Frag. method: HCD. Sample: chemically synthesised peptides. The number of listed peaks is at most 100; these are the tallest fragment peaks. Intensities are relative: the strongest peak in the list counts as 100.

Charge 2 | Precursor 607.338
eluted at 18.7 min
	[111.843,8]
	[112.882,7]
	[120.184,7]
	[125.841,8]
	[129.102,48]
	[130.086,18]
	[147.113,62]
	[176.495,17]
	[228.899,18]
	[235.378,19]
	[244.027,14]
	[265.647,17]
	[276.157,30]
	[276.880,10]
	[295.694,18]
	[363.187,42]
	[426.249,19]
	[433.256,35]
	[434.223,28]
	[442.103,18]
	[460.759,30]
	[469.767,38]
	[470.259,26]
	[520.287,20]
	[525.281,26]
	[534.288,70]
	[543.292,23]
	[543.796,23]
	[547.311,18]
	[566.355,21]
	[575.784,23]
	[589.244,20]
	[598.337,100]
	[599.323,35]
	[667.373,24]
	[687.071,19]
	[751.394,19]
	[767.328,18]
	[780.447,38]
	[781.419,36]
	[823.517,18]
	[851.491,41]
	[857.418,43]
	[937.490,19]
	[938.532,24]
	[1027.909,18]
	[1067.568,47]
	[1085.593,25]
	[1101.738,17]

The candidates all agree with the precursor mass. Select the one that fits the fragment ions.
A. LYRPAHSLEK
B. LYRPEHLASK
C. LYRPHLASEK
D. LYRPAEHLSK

Option: C; peptide: LYRPHLASEK. Per candidate, the matched b and y ions number 8 for A, 5 for B, 15 for C and 6 for D.

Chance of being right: 99%
Fragment matches: 147.113 y1, 276.157 y2, 363.187 y3, 434.223 y4, 547.311 y5, 781.419 y7, 433.256 b3, 667.373 b5, 780.447 b6, 851.491 b7, 426.249 b7^2, 938.532 b8, 469.767 b8^2, 1067.568 b9, 534.288 b9^2, 129.102 y1-H2O, 130.086 y1-NH3, 265.647 y5-NH3^2, 460.759 b8-H2O^2, 525.281 b9-H2O^2, 598.337 prec-H2O^2